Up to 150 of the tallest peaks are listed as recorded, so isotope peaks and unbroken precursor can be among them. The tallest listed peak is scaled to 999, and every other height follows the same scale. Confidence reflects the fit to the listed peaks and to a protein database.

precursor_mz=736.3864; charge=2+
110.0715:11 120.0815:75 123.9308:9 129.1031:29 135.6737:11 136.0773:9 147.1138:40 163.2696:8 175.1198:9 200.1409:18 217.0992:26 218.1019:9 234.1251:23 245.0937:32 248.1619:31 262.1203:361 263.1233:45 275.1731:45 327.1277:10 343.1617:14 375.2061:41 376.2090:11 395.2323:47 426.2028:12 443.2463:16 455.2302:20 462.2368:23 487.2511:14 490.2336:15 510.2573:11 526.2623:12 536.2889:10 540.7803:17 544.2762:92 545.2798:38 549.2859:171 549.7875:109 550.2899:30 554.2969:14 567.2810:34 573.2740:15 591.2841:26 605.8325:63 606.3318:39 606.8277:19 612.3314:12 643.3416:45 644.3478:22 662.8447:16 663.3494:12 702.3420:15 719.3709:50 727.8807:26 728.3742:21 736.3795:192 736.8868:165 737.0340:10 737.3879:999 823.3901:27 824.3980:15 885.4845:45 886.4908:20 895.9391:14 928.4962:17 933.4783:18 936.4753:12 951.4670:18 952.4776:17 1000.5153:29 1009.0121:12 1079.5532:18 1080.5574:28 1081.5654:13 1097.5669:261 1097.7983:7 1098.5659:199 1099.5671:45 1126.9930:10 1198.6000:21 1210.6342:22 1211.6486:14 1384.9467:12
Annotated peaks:
147.1138	y1
275.1731	y3
487.2511	y5
544.2762	y6
643.3416	y7
885.4845	y9
443.2463	y9^2
1000.5153	y10
1097.5669	y11
549.2859	y11^2
605.8325	y12^2
662.8447	y13^2
262.1203	b2
375.2061	b3
928.4962	b8
129.1031	y1-18
200.1409	y2-18
526.2623	y6-18
1079.5532	y11-18
245.0937	b2-17
455.2302	b4-17
234.1251	a2
554.2969	internal PDNKV
120.0815	Imm-F
263.1233	b2 isotope
376.2090	b3 isotope
545.2798	y6 isotope
549.7875	y11^2 isotope
550.2899	y11^2 2nd isotope
606.3318	y12^2 isotope
606.8277	y12^2 2nd isotope
644.3478	y7 isotope
663.3494	y13^2 isotope
886.4908	y9 isotope
1098.5659	y11 isotope
1099.5671	y11 2nd isotope
Candidates: {"FNLPDNKVGPDGAK": 0.99}
Precursor error: +7.8 ppm; Share of listed intensity explained: 50%; Bonds covered: 10 of 13; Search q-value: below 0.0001; Measured neutral mass: 1470.758 Da; Residues the ladder does not order: N6-K7, P10-D11, G12-A13

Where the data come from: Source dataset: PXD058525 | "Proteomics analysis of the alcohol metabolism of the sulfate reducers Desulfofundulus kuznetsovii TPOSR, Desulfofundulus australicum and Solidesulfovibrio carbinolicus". The sample: material: cells; genotype: wild type; treatment: electron donor: ethanol; dose: 20 mM; medium: sulfate basal medium with cobalt and vitamin B12; time: mid-exponential phase. The proteins had been digested by trypsin. Fragmentation was carried out by HCD, with Orbitrap Exploris 480 as the instrument.